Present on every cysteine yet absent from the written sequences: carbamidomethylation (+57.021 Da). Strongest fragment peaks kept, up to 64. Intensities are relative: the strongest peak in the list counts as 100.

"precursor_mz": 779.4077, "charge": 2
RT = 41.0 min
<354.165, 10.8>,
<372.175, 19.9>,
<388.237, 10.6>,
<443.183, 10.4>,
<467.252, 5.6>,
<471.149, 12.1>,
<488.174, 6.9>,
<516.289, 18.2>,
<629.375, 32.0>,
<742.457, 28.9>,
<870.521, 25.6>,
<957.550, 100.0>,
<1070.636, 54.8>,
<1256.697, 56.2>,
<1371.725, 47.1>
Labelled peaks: 388.237 [y3] | 488.174 [b4] | 516.289 [y4] | 629.375 [y5] | 742.457 [y6] | 870.521 [y7] | 957.550 [y8] | 1070.636 [y9] | 1256.697 [y11] | 1371.725 [y12]
Candidate sequences:
1) WDGELSQLLQNVR - 0.99
Modifications: none | Formula: C68H108N20O22 | Theoretical neutral mass: 1556.7947 Da | Precursor mass error: +3.9 ppm | Explained intensity: 87% | Bonds covered: 9 of 12 | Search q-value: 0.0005 | Order not fixed by the main ion series: G3-E4, N11-R13

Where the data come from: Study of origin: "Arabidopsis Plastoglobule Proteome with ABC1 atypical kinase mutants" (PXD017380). Organism: Arabidopsis thaliana. The sample: strain: Col-0; time: 2.5 weeks growth; medium: soil, 16 hour photoperiod. The protease used was trypsin. Recorded on Q Exactive.